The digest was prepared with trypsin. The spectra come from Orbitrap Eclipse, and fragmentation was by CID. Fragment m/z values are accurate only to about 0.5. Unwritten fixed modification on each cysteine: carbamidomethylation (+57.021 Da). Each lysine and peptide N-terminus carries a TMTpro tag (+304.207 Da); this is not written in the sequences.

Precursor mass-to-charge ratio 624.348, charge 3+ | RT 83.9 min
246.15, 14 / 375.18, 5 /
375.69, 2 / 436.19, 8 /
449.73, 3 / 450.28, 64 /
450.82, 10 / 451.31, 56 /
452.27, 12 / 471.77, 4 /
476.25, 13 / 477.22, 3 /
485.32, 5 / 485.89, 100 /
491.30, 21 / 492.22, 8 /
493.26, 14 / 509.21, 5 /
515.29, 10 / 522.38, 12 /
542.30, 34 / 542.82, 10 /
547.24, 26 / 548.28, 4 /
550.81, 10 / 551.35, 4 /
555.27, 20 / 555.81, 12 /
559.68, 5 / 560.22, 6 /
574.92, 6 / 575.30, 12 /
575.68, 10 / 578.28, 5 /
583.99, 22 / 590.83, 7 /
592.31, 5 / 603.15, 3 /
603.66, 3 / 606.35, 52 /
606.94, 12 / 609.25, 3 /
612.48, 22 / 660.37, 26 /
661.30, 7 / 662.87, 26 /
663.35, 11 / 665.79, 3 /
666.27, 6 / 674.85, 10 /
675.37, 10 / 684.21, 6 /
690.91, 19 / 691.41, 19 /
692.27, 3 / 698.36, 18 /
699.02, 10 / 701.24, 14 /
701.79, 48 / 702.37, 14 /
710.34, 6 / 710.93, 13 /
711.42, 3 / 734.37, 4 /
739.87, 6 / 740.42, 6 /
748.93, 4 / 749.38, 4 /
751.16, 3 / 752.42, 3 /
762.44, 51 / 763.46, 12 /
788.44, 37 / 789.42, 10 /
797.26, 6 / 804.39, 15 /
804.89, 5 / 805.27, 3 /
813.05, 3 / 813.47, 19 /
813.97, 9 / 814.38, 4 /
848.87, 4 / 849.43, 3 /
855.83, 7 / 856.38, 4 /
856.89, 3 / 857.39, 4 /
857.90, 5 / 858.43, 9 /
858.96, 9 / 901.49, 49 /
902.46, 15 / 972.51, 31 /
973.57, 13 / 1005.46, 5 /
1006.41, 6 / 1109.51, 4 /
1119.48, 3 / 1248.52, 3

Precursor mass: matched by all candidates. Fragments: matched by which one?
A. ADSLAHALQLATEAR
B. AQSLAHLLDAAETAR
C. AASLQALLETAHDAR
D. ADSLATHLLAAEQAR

(A)
Matched b and y ions: 26 for A, 10 for B, 4 for C and 13 for D.

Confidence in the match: 0.99
Assigned peaks: y2 at 246.15 | y3 at 375.18 | y4 at 476.25 | y5 at 547.24 | y6 at 660.37 | y7 at 788.44 | y8 at 901.49 | y9 at 972.51 | y10 at 1109.51 | y10^2 at 555.27 | y11^2 at 590.83 | y13^2 at 690.91 | b2 at 491.30 | b3 at 578.28 | b4 at 691.41 | b5 at 762.44 | b6^2 at 450.28 | b7^2 at 485.89 | b8^2 at 542.30 | b9^2 at 606.35 | b10^2 at 662.87 | b11^2 at 698.36 | b13^2 at 813.47 | y4 isotope at 477.22 | b2 isotope at 492.22 | y5 isotope at 548.28 | y6 isotope at 661.30 | b4 isotope at 692.27 | b5 isotope at 763.46 | y7 isotope at 789.42 | y8 isotope at 902.46 | y9 isotope at 973.57